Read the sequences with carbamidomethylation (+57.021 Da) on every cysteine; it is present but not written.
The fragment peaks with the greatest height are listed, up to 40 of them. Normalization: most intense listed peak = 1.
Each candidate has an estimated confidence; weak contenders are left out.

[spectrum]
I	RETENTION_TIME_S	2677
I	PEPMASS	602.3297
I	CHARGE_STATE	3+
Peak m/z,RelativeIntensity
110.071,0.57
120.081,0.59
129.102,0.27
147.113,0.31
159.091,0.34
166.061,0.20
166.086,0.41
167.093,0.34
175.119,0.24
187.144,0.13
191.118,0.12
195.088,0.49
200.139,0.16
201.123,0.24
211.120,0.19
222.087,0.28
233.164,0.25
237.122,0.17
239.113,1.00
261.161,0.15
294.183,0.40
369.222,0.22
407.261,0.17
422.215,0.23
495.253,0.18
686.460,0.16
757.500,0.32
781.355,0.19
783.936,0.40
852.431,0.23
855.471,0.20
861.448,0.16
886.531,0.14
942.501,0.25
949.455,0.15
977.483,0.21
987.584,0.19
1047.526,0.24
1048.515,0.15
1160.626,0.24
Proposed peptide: THPPLHESVTWIIFK
Posterior probability: 80%
Observed mass: 1803.967 Da
Assigned peaks:
110.071,immonium H
120.081,immonium F
129.102,y1-H2O+
147.113,y1+
159.091,immonium W
211.120,a2+
239.113,b2+
294.183,y2+
407.261,y3+
783.936,y13++

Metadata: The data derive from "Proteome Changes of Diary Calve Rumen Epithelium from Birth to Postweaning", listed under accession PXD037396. Species of origin: Bos taurus. Sample details: strain: Holstein; material: rumen epithelium. Enzyme: trypsin. For these measurements the instrument was Q Exactive HF and fragmentation was done by HCD.